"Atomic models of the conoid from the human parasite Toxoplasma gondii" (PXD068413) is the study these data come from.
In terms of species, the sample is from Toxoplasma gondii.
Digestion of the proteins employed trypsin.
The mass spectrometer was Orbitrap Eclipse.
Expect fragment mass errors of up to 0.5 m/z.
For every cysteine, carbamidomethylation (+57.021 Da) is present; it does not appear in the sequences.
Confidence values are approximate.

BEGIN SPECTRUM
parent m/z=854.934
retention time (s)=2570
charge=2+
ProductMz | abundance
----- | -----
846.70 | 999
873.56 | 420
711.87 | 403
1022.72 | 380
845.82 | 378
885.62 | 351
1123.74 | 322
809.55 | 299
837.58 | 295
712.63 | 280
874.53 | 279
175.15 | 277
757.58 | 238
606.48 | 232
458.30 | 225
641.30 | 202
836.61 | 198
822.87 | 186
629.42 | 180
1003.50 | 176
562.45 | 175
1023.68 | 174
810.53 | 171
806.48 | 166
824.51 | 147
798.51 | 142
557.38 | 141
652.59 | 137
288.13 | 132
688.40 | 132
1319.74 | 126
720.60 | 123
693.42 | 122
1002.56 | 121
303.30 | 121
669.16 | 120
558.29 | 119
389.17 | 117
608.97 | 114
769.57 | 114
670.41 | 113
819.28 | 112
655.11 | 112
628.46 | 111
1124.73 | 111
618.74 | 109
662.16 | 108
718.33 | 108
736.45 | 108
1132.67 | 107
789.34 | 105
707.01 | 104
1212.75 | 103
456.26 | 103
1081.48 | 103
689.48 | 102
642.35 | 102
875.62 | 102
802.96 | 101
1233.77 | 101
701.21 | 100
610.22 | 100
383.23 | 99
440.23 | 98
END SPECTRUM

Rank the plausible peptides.
NGDGELTHQEAVLAVR (99%)

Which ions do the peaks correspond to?
175.15 → y1
458.30 → y4
557.38 → y5
628.46 → y6
757.58 → y7
885.62 → y8
1022.72 → y9
1123.74 → y10
562.45 → y10 2+
711.87 → y13 2+
769.57 → y14 2+
824.51 → b8
1081.48 → b10
456.26 → b5-NH3
670.41 → b7-NH3
806.48 → b8-H2O
845.82 → prec-H2O 2+
1023.68 → y9 isotope
1124.73 → y10 isotope

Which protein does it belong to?
Calmodulin (TGME49_305050, A0A125YT26), residues 18 to 33.

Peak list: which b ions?
b8 and b10.

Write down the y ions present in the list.
y1, y4, y5, y6, y7, y8, y9, y10, y13 and y14.